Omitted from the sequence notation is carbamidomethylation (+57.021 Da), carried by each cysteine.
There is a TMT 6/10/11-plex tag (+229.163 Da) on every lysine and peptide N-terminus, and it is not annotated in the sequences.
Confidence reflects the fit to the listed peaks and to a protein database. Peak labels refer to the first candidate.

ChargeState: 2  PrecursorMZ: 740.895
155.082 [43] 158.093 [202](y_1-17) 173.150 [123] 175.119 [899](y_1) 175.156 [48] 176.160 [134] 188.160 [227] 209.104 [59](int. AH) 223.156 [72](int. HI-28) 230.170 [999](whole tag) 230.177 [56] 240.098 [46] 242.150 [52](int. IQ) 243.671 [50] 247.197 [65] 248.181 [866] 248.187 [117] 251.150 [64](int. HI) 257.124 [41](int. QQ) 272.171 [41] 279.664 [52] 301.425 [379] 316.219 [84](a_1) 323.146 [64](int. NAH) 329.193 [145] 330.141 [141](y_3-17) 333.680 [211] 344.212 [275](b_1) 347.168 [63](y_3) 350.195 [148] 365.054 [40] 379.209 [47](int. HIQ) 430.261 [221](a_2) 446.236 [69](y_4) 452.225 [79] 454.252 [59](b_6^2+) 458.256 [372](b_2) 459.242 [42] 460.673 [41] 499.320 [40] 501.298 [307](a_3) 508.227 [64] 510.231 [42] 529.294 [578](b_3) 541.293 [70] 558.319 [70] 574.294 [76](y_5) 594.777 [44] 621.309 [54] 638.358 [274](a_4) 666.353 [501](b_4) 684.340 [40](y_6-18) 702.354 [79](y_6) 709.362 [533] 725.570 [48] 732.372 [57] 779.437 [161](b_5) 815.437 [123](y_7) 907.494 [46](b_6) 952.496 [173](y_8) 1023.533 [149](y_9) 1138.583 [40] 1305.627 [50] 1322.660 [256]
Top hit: NNAHIQQVGDR
Estimated confidence: 99%
Formula: C58[13C]4H102N21[15N]O20; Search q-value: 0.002

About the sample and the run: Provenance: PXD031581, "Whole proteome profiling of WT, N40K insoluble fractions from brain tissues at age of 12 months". The sample derives from Mus musculus. Conditions of this sample: run type: fraction series; material: hippocampus; time: 12 months of age; extract: RIPA-insoluble fraction (8 M urea, 2% SDS); tmt mix: wild type and N40K transgenic; fraction: 25. The sample was digested using trypsin. Acquisition details: instrument Q Exactive HF, fragmentation HCD.